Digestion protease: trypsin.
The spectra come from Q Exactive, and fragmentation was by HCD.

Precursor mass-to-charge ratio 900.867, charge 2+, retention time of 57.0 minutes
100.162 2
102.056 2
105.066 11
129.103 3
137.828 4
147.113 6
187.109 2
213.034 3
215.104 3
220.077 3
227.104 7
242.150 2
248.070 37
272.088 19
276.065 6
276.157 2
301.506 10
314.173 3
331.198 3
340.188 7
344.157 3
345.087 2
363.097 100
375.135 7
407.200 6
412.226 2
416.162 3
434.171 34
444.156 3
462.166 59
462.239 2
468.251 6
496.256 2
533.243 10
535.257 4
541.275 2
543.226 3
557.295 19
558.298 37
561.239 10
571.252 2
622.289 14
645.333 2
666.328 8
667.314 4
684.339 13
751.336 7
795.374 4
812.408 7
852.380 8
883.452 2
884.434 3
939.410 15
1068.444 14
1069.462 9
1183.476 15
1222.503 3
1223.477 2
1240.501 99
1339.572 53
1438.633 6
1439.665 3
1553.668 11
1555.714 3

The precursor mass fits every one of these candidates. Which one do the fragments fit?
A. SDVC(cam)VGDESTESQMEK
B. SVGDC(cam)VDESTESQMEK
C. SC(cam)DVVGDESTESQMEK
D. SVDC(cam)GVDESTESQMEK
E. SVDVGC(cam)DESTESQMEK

The peptide is SC(cam)DVVGDESTESQMEK (C). Matched b and y fragment ions: 14 for A, 11 for B, 18 for C, 13 for D and 11 for E.

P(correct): 99%
Ions assigned:
102.056: E immonium
129.103: y1-H2O+
147.113: y1+
187.109: int. DV-CO
215.104: int. DV
220.077: a2+
248.070: b2+
276.065: int. C(cam)D
276.157: y2+
314.173: int. DVV
345.087: b3-H2O+
363.097: b3+
375.135: int. C(cam)DV
407.200: y3+
434.171: a4+
444.156: b4-H2O+
462.166: b4+
533.243: a5+
535.257: y4+
543.226: b5-H2O+
561.239: b5+
622.289: y5+
751.336: y6+
852.380: y7+
939.410: y8+
1068.444: y9+
1183.476: y10+
1222.503: y11-H2O+
1223.477: y11-NH3+
1240.501: y11+
1339.572: y12+
1438.633: y13+
1553.668: y14+